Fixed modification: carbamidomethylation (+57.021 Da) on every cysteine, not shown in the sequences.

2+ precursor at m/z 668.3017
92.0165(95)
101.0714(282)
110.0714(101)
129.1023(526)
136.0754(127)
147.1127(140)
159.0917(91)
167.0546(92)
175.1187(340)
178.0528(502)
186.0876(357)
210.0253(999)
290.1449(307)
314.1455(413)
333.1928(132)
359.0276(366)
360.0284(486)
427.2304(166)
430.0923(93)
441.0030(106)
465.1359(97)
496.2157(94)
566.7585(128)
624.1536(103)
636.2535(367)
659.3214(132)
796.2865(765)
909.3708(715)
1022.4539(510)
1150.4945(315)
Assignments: 175.12 y1 +R, 290.14 y2 +D, 636.25 y6, 796.29 y7 +C, 909.37 y8 +L, 1022.45 y9 +L, 186.09 b2 +GQ, 314.15 b3 +Q, 427.23 b4 +L, 566.76 y10-18^2, 101.07 immonium Q
Best candidate: GQQLLCSGSDDR
Probability correct: 0.99
Could also be: none close
Modifications: only the fixed ones
Molecular formula: C51H86N18O22S
Calculated mass: 1334.5885 Da
Precursor mass error: +0.3 ppm
Bond coverage: 7 of 11
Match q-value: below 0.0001
Species: Drosophila melanogaster
Precursor neutral mass: 1334.589 Da

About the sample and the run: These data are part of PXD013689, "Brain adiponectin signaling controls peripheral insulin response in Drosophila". The biological material was derived from Drosophila melanogaster. Proteins were cut into peptides with trypsin. The spectra were recorded on Q Exactive.